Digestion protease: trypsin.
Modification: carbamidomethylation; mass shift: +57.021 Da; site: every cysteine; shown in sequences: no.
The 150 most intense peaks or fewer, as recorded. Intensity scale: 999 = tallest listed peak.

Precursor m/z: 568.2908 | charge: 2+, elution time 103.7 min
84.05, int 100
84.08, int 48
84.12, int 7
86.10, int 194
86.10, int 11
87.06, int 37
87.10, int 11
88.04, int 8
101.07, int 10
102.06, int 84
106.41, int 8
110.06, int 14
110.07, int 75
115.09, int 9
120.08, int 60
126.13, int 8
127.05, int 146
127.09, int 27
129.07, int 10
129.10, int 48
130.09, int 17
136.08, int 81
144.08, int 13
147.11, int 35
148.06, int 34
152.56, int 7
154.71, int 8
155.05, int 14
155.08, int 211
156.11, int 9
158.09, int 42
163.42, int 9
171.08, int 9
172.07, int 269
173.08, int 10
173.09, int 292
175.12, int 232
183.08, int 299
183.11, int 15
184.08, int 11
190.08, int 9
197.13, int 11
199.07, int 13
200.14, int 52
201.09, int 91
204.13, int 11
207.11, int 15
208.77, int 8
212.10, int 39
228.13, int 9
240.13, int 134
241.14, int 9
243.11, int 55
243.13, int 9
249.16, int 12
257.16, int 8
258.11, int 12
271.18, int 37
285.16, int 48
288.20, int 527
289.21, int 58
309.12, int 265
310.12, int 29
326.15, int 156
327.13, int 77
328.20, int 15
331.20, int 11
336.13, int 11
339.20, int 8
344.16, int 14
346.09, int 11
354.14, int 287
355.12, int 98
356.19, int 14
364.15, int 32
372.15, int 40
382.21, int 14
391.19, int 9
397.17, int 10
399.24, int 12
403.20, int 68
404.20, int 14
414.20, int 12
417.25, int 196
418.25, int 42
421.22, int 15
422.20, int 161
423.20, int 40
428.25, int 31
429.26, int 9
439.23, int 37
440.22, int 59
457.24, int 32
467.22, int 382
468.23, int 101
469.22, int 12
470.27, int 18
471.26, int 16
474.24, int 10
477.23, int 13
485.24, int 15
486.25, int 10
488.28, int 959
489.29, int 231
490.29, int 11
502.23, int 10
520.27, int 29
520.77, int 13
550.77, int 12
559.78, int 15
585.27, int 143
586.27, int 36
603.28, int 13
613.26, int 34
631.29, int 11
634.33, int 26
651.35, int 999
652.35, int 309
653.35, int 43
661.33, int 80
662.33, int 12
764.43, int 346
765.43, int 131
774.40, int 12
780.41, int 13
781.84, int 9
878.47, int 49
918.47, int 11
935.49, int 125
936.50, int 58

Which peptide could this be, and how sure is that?
1) EAGNLYAELR (very high)

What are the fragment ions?
84.05: imm E-H2O | 86.10: imm L/I | 87.06: imm N | 87.10: imm L/I 13C | 101.07: int(AG-CO) | 102.06: a1 | 129.07: int(AG) | 136.08: imm Y | 144.08: int(GN-CO) | 158.09: y1-NH3 | 172.07: int(GN) | 173.09: a2 | 175.12: y1 | 183.08: b2-H2O | 184.08: b2-H2O 13C | 200.14: int(NL-CO) | 201.09: b2 | 228.13: int(NL) | 243.11: int(AGN) | 258.11: b3 | 271.18: y2-NH3 | 285.16: int(GNL) | 288.20: y2 | 289.21: y2 13C | 344.16: a4 | 354.14: b4-H2O | 355.12: b4-NH3 | 356.19: int(AGNL) | 364.15: int(YAE) | 372.15: b4 | 391.19: int(NLY) | 399.24: y3-H2O | 417.25: y3 | 418.25: y3 13C | 457.24: a5 | 467.22: b5-H2O | 468.23: b5-H2O 13C | 470.27: y4-H2O | 471.26: y4-NH3 | 477.23: int(LYAE) | 485.24: b5 | 488.28: y4 | 489.29: y4 13C | 490.29: y4 13C2 | 559.78: precursor-NH3++ | 634.33: y5-NH3 | 651.35: y5 | 652.35: y5 13C | 653.35: y5 13C2 | 764.43: y6 | 765.43: y6 13C | 878.47: y7 | 918.47: y8-NH3 | 935.49: y8 | 936.50: y8 13C

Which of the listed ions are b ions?
b2, b3, b4 and b5.

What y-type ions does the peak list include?
y1, y2, y3, y4, y5, y6, y7 and y8.

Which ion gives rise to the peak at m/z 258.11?
The ion b3 gives the peak at m/z 258.11; it corresponds to the first 3 residues (EAG), charge 1+.

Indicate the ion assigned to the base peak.
What appears at m/z 651.35 is y5, namely the last 5 residues (YAELR), charge 1+.